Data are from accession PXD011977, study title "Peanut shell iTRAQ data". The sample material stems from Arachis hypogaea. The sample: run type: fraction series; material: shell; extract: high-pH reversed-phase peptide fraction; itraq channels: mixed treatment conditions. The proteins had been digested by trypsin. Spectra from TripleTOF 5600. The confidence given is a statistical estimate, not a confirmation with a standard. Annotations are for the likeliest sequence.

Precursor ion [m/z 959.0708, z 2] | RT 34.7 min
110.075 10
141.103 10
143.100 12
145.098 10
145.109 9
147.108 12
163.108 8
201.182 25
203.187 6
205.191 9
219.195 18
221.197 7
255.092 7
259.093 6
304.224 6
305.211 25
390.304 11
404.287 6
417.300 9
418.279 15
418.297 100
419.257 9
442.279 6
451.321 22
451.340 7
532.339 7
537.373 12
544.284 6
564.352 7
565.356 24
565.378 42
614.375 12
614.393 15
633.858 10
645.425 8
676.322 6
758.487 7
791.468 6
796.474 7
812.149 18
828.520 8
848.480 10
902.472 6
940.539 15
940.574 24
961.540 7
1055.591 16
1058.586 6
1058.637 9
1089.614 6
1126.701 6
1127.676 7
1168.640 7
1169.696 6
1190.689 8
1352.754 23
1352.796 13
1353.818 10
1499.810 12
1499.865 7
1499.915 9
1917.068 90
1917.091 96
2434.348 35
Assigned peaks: 418.30 b(1), 305.21 cleaved tag, 565.36 b(2), 1352.75 y(10), 451.32 y(1), 614.38 y(2), 537.37 a(2), 390.30 a(1), 848.48 b(5), 828.52 y(4), 1190.69 b(9), 1499.87 y(11), 1089.61 b(8), 791.47 b(4)
Top hit: (itraq8)-IFPEGLGATIYK(itraq8) (almost certain)
Precursor error: +2.0 ppm | Explained intensity: 28% | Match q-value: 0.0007 | Precursor neutral mass: 1916.127 Da | Stretches of unproven order: P3-E4, L6-A8